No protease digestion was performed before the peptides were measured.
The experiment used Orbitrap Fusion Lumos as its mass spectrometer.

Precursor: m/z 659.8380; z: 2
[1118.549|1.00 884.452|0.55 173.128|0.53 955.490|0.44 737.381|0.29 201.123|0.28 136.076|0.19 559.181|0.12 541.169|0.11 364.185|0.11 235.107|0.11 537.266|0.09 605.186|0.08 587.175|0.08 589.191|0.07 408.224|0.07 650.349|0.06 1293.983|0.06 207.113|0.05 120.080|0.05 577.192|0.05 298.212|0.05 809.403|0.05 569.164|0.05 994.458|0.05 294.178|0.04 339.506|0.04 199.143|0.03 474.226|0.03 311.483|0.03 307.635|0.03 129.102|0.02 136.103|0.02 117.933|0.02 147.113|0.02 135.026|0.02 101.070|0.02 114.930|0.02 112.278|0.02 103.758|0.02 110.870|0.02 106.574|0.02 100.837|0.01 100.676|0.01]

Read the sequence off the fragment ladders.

Precursor neutral mass is 1317.661 Da (m/z 659.8380, charge state 2+).

Take water plus a proton (19.018) as the start and read the y series from the C-terminus:
y1 147.113: +128.095 = K
y2 294.178: +147.065 = F
y3 408.224: +114.046 = N
y4 537.266: +129.042 = E
y5 650.349: +113.083 = L/I
y6 737.381: +87.032 = S
y7 884.452: +147.071 = F
y8 955.490: +71.038 = A
y9 1118.549: +163.059 = Y
Last y -> MH+ (whole peptide): 200.12 = tentatively L/I + S, or T + V, order unknown

b fragments, read from the N-terminus, starting with one proton (1.007):
b2 201.123: +200.116 = tentatively L/I + S, or T + V, order unknown
b3 364.185: +163.062 = Y

From these steps alone: [gap 200.116]YAFSLENFK. Each L may be isoleucine.

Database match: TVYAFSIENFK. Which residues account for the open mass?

200.116: TV, 200.116 by calculation
Calculated mass 1317.661 Da; observed 1317.661 Da.

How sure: very strong
Assignments: 120.080 F immonium | 129.102 y1-H2O+ | 136.076 Y immonium | 147.113 y1+ | 173.128 a2+ | 201.123 b2+ | 207.113 YA-CO internal | 235.107 YA internal | 294.178 y2+ | 364.185 b3+ | 408.224 y3+ | 537.266 y4+ | 650.349 y5+ | 737.381 y6+ | 884.452 y7+ | 955.490 y8+ | 1118.549 y9+